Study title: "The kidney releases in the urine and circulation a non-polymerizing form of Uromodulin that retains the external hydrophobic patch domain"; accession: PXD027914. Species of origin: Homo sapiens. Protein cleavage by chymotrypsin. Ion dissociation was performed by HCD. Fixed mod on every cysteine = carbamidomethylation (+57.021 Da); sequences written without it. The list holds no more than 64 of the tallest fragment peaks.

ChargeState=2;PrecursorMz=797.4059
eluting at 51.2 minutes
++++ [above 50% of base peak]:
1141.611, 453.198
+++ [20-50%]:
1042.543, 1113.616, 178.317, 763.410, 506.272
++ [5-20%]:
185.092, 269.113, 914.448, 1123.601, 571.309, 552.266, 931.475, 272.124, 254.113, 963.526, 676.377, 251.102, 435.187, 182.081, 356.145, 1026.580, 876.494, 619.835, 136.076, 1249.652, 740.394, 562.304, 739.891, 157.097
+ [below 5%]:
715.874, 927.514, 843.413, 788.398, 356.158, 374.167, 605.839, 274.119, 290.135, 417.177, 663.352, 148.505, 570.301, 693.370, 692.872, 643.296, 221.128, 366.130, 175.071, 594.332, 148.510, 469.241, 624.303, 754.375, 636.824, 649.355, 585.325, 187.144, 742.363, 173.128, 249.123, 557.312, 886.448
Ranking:
#1 DWNARVTAKVPSSY (0.99)
Chemical formula: C71H108N20O22; Calculated monoisotopic mass: 1592.7947 Da; Error: +1.6 ppm; Intensity explained: 68%; Backbone bonds with an ion: 10 of 13; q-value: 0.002; Source protein: IgGFc-binding protein (FCGBP, Q9Y6R7); Organism: Homo sapiens; Order not fixed by the main ion series: W2-R5
Fragment annotation: 136.08 imm. Y, 157.10 int. PS-CO, 175.07 int. SS, 182.08 y1, 185.09 int. PS, 251.10 y2-H2O, 254.11 int. PSS-H2O, 269.11 y2, 272.12 int. PSS, 274.12 a2, 356.15 y3, 435.19 y4-H2O, 453.20 y4, 552.27 y5, 562.30 b10-H2O 2+, 571.31 b10 2+, 619.84 b11 2+, 643.30 b5, 663.35 b12 2+, 739.89 y13 2+, 740.39 y13 2+ 13C, 742.36 b6, 788.40 p-H2O 2+, 843.41 b7, 886.45 a8, 914.45 b8, 1042.54 b9, 1113.62 a10, 1123.60 b10-H2O, 1141.61 b10